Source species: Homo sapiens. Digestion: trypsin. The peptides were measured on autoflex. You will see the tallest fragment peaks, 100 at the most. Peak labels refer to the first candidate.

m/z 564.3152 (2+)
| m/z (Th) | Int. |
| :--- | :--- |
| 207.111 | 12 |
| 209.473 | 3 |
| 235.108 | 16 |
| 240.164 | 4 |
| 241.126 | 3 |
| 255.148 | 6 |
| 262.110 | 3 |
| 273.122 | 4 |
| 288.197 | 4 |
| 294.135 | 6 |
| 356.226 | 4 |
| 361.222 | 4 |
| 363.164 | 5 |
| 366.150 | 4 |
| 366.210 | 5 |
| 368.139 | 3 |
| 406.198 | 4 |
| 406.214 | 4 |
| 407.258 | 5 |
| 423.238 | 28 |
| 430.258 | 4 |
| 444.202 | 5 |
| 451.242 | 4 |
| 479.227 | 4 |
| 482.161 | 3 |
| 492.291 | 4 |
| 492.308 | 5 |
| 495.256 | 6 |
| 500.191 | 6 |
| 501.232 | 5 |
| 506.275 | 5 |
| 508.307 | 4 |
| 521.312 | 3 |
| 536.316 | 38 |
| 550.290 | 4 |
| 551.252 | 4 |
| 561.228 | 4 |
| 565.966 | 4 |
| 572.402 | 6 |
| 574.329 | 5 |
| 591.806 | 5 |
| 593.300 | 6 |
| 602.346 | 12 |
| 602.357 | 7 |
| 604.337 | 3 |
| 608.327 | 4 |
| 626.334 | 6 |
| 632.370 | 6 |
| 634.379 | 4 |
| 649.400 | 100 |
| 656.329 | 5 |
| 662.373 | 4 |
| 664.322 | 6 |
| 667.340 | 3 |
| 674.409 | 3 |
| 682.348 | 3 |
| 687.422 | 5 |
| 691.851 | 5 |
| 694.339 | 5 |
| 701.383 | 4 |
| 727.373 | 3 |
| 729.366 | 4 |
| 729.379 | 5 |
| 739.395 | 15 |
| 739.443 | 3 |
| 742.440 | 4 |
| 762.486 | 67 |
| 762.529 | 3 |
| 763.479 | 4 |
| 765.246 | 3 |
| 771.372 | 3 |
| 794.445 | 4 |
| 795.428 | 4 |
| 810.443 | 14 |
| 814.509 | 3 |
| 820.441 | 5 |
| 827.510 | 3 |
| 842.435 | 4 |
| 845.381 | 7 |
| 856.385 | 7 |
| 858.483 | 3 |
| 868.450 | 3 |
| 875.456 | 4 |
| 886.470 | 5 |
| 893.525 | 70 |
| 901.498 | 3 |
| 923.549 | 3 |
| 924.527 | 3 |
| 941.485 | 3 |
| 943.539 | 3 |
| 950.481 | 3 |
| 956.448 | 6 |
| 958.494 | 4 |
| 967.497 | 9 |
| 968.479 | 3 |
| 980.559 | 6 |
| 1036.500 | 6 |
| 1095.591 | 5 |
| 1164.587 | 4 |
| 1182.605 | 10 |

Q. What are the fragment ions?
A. 207.111: a2, 235.108: b2, 366.150: b3, 406.214: y3-NH3, 423.238: y3, 479.227: b4, 536.316: y4, 632.370: y5-NH3, 649.400: y5, 762.486: y6, 893.525: y7

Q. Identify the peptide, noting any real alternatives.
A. SFMILIFTR
Match confidence: 99%

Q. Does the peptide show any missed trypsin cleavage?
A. No.

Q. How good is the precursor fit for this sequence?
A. m/z (calc) = 564.3177; error = -4.5 ppm.